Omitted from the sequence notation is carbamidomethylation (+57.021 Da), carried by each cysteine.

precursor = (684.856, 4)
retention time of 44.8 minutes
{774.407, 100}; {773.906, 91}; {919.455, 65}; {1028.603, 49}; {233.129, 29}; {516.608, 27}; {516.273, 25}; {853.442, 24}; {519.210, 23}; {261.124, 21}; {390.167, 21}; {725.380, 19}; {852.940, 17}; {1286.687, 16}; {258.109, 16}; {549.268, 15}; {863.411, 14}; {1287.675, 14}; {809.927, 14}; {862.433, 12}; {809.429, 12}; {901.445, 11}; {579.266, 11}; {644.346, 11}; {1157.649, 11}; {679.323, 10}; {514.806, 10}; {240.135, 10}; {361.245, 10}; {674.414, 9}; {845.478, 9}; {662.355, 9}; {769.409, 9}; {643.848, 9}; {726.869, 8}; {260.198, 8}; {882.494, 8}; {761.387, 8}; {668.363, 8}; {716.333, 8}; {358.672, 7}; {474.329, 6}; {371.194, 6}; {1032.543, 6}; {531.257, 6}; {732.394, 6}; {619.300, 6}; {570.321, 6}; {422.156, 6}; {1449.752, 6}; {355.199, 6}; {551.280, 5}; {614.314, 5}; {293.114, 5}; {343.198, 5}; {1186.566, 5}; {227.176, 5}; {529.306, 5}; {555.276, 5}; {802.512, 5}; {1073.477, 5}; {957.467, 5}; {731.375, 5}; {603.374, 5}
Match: AGEIKDFTGISAPYEEPEKAEITIK
Certainty: 99%
Matched intensity: 81%
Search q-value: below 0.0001
Protein: Adenylyl-sulfate kinase (FUG_LOCUS580606, A0A2H3GEL7)
Residues: 157-181
Precursor neutral mass: 2735.395 Da
Peak labels:
internal-PY-CO	233.129
b3	258.109
y2	260.198
internal-PY	261.124
internal-YE	293.114
a4	343.198
internal-PEK	355.199
y3	361.245
b4	371.194
internal-PYE	390.167
internal-YEE	422.156
y4	474.329
y9++	514.806
y13+++	516.273
y13+++ 13C	516.608
internal-PYEE	519.210
b11-H2O++	551.280
internal-PEKAE	555.276
y10-H2O++	570.321
y5	603.374
b6	614.314
y11++	643.848
y11++ 13C	644.346
internal-PEKAEI	668.363
y6	674.414
y12++	725.380
b7	761.387
y13++	773.906
y13++ 13C	774.407
y7	802.512
y14++	809.429
y14++ 13C	809.927
y15++	852.940
y15++ 13C	853.442
b8	862.433
b9-H2O	901.445
b9	919.455
y9	1028.603
b10	1032.543
y10	1157.649
y11	1286.687
y12	1449.752

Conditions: This sample is of Fusarium graminearum origin. Sample conditions: extract: stress granule-enriched fraction. enzyme=trypsin. The peptides were measured on Q Exactive.